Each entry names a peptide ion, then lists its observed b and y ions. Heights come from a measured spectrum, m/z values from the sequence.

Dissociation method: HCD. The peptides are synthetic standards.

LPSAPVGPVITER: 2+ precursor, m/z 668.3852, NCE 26
175.119 = 4.0 [y1+]
211.144 = 11.0 [b2+]
298.176 = 10.0 [b3+]
369.213 = 33.0 [b4+]
405.209 = 4.0 [y3+]
466.266 = 2.0 [b5+]
484.282 = 38.0 [y9++]
518.293 = 2.0 [y4+]
519.801 = 12.0 [y10++]
565.334 = 7.0 [b6+]
611.843 = 54.0 [y12++]
622.356 = 4.0 [b7+]
714.414 = 14.0 [y6+]
771.436 = 24.0 [y7+]
870.504 = 8.0 [y8+]
931.561 = 2.0 [b10+]
967.557 = 100.0 [y9+]
1038.594 = 8.0 [y10+]
1125.626 = 23.0 [y11+]
1161.651 = 1.0 [b12+]
1222.679 = 2.0 [y12+]

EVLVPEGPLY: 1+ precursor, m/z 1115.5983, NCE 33
229.118 = 20.0 [b2+]
295.165 = 4.0 [y2+]
342.202 = 26.0 [b3+]
392.218 = 14.0 [y3+]
441.271 = 4.0 [b4+]
449.239 = 21.0 [y4+]
578.282 = 2.0 [y5+]
675.335 = 100.0 [y6+]
774.403 = 7.0 [y7+]

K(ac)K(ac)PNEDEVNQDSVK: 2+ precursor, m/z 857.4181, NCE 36
147.113 = 13.0 [y1+]
246.181 = 6.0 [y2+]
333.213 = 19.0 [y3+]
341.218 = 70.0 [b2+]
438.271 = 2.0 [b3+]
448.240 = 18.0 [y4+]
576.299 = 16.0 [y5+]
687.313 = 10.0 [y12++]
690.342 = 63.0 [y6+]
772.365 = 8.0 [y13++]
789.410 = 27.0 [y7+]
918.453 = 21.0 [y8+]
1033.480 = 22.0 [y9+]
1162.522 = 15.0 [y10+]
1276.565 = 19.0 [y11+]
1373.618 = 100.0 [y12+]

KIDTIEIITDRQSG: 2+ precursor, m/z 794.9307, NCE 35
242.186 = 14.0 [b2+]
357.213 = 26.3 [b3+]
447.231 = 61.4 [y4+]
458.261 = 5.3 [b4+]
562.258 = 8.8 [y5+]
571.345 = 7.0 [b5+]
663.306 = 38.6 [y6+]
700.388 = 10.5 [b6+]
776.390 = 52.7 [y7+]
813.472 = 7.0 [b7+]
889.474 = 56.2 [y8+]
1018.516 = 100.0 [y9+]
1131.600 = 33.3 [y10+]
1232.648 = 36.8 [y11+]
1347.675 = 40.4 [y12+]
1460.759 = 8.8 [y13+]

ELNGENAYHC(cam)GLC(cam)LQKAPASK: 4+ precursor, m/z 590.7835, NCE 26
147.113 = 10.0 [y1+]
201.127 = 7.0 [y6+++]
243.134 = 15.0 [b2+]
301.187 = 3.0 [y6++]
357.177 = 2.0 [b3+]
402.235 = 8.0 [y4+]
473.272 = 6.0 [y5+]
490.583 = 7.0 [y13+++]
501.774 = 3.0 [y9++]
544.938 = 16.0 [y14+++]
568.617 = 21.0 [y15+++]
601.367 = 4.0 [y6+]
606.631 = 61.0 [y16+++]
649.645 = 22.0 [y17+++]
666.842 = 14.0 [y12++]
668.652 = 100.0 [y18+++]
706.667 = 95.0 [y19+++]
728.321 = 2.0 [b7+]
729.425 = 3.0 [y7+]
735.371 = 22.0 [y13++]
738.674 = 3.0 [b20+++]
744.361 = 6.0 [y20+++]
816.903 = 9.0 [y14++]
852.421 = 4.0 [y15++]
909.443 = 10.0 [y16++]
973.964 = 2.0 [y17++]

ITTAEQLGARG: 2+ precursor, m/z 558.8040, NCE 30
215.139 = 40.0 [b2+]
232.140 = 5.0 [y2+]
301.174 = 1.0 [y6++]
303.178 = 5.0 [y3+]
316.187 = 3.0 [b3+]
360.199 = 47.0 [y4+]
365.696 = 3.0 [y7++]
387.224 = 3.0 [b4+]
401.214 = 2.0 [y8++]
451.738 = 10.0 [y9++]
473.283 = 29.0 [y5+]
502.262 = 6.0 [y10++]
516.266 = 3.0 [b5+]
601.342 = 40.0 [y6+]
644.325 = 4.0 [b6+]
730.384 = 49.0 [y7+]
757.409 = 2.0 [b7+]
801.421 = 45.0 [y8+]
902.469 = 100.0 [y9+]
1003.517 = 31.0 [y10+]

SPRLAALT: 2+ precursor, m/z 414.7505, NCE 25
120.066 = 90.0 [y1+]
233.150 = 14.0 [y2+]
263.161 = 2.0 [b5++]
298.679 = 11.0 [b6++]
355.221 = 7.0 [b7++]
454.277 = 2.0 [b4+]
525.314 = 12.0 [b5+]
596.352 = 100.0 [b6+]
709.436 = 82.0 [b7+]

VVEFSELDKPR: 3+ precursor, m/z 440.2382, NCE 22
199.144 = 18.0 [b2+]
272.172 = 2.0 [y2+]
328.187 = 1.0 [b3+]
400.267 = 3.0 [y3+]
422.730 = 5.0 [y7++]
496.264 = 16.0 [y8++]
515.294 = 2.0 [y4+]
560.785 = 100.0 [y9++]
610.320 = 28.0 [y10++]
628.378 = 2.0 [y5+]
844.452 = 2.0 [y7+]